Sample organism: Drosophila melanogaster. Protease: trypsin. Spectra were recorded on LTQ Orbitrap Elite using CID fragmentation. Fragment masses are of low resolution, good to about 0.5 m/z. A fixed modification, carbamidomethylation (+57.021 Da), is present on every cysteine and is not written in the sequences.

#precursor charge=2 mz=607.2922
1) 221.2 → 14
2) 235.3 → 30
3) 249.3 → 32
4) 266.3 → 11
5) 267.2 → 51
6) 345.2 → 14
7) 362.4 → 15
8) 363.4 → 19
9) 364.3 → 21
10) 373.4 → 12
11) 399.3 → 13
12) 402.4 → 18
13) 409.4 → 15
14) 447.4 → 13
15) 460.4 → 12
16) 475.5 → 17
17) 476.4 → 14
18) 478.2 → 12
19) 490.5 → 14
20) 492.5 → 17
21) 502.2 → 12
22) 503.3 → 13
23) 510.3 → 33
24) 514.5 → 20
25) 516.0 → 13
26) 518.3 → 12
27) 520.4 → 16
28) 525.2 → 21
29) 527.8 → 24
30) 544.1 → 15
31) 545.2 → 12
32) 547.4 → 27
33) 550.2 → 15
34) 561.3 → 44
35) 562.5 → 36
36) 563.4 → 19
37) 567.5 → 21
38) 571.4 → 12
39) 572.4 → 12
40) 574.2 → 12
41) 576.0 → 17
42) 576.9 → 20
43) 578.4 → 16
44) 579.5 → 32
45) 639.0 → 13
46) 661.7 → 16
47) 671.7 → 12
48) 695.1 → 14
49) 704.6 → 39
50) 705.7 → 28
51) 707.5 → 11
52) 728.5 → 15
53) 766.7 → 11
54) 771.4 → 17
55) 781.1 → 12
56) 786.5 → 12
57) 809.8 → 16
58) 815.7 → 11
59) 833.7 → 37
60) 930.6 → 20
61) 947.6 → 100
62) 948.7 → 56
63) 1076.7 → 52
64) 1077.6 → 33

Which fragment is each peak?
y6 704.6; y7 +E 833.7; y8 +N 947.6; y9 +E 1076.7; b2 +HE 267.2; b4 +NE 510.3; b2-H2O 249.3; b3-NH3 364.3; y8+i 948.7; y9+i 1077.6

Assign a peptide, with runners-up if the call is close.
HENELTVSER
Match confidence: 0.99

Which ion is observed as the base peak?
m/z 947.6 = y8; the last 8 residues (NELTVSER), charge 1+.

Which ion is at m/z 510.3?
mz=510.3; ion=b4; description=the first 4 residues (HENE), charge 1+